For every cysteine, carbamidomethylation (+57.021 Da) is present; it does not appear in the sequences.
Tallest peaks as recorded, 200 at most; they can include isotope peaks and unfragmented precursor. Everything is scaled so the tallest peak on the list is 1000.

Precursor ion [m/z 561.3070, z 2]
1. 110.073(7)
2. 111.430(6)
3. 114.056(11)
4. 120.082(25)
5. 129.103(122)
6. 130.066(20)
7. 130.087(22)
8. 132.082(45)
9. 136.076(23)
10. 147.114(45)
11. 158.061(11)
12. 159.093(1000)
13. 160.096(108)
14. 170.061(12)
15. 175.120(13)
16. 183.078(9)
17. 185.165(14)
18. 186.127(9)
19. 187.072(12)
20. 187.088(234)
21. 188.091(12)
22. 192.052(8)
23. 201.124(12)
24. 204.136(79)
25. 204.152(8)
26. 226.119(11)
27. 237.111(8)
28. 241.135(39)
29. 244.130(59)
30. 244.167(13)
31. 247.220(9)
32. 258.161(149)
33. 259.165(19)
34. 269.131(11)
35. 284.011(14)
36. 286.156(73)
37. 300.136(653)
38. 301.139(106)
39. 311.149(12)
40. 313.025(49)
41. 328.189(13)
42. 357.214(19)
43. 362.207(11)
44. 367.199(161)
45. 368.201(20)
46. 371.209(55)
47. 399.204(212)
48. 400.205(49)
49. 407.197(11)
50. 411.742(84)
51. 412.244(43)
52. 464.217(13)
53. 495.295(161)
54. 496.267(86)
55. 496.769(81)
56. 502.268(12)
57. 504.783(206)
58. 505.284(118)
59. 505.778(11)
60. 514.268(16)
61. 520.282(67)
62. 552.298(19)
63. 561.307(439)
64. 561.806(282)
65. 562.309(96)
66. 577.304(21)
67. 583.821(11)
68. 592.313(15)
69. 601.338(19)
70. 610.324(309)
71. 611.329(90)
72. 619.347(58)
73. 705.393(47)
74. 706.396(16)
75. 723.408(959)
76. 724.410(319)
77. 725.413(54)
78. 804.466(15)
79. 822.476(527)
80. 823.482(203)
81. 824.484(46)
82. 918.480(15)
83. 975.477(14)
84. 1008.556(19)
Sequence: (+42.01)-AWVIDKYGK
Confidence: secure
Alternative assignments: -
Modified residues: acetylation on the N-terminus | Theoretical neutral mass: 1120.5917 Da | Precursor mass error: +6.9 ppm | Explained intensity: 91% | Bond coverage: 8 of 8 | Measured neutral mass: 1120.599 Da | Order taken from the database: none
Fragment matches:
114.056: b1
129.103: y1-18
130.087: y1-17
136.076: immonium Y
147.114: y1
159.093: immonium W
160.096: immonium W M+1
186.127: y2-18
204.136: y2
244.130: internal DK
258.161: internal WV-28
259.165: internal WV-28 M+1
286.156: internal WV
300.136: b2
301.139: b2 M+1
328.189: internal VID
357.214: internal IDK
362.207: y6^2
367.199: y3
368.201: y3 M+1
371.209: a3
399.204: b3
400.205: b3 M+1
407.197: internal DKY
411.742: y7^2
412.244: y7^2 M+1
464.217: internal DKYG
495.295: y4
496.267: y8-17^2
496.769: y8-17^2 M+1
504.783: y8^2
505.284: y8^2 M+1
514.268: internal WVID
520.282: internal IDKY
552.298: precursor-18^2
561.307: precursor^2
561.806: precursor^2 M+1
562.309: precursor^2 M+2
592.313: y5-18
610.324: y5
611.329: y5 M+1
705.393: y6-18
706.396: y6-18 M+1
723.408: y6
724.410: y6 M+1
725.413: y6 M+2
804.466: y7-18
822.476: y7
823.482: y7 M+1
824.484: y7 M+2
918.480: b7
1008.556: y8

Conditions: The sample analysed here came from Homo sapiens. Fragmentation = HCD.